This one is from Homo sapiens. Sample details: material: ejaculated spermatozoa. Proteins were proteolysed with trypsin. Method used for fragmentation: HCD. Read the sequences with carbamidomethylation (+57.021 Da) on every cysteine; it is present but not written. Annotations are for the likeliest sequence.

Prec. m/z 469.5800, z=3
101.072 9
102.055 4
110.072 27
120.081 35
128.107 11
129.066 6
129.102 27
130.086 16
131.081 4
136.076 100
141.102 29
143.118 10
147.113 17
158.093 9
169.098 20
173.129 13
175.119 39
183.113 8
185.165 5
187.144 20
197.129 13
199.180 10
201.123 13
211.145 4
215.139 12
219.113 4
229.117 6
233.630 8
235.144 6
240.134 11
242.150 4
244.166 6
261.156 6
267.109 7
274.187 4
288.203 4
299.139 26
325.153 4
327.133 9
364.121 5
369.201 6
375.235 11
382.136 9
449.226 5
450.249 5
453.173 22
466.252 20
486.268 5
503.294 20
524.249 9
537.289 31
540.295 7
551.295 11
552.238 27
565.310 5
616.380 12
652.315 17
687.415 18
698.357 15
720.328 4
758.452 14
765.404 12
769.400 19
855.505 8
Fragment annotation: y1 (175.119) | y2 (288.203) | y3 (375.235) | y4 (503.294) | y5 (616.380) | y6 (687.415) | y7 (758.452) | y8 (855.505) | b2 (267.109) | b3 (382.136) | b4 (453.173) | b5 (552.238) | b6²⁺ (325.153) | b7 (720.328) | y1-NH3 (158.093) | y4-NH3 (486.268) | b3-H2O (364.121) | a5 (524.249) | int PAA (240.134) | Q immonium (101.072) | E immonium (102.055) | H immonium (110.072)
Proposed peptide: HEDAVPAALQSLR (very likely)
PTMs: none
Matched intensity: 32%
Bonds covered: 11 of 12
From protein: Zinc finger MYND domain-containing protein 12 (ZMYND12, Q9H0C1)
Location: 104-116
Organism: Homo sapiens
Residues the ladder does not order: H1-E2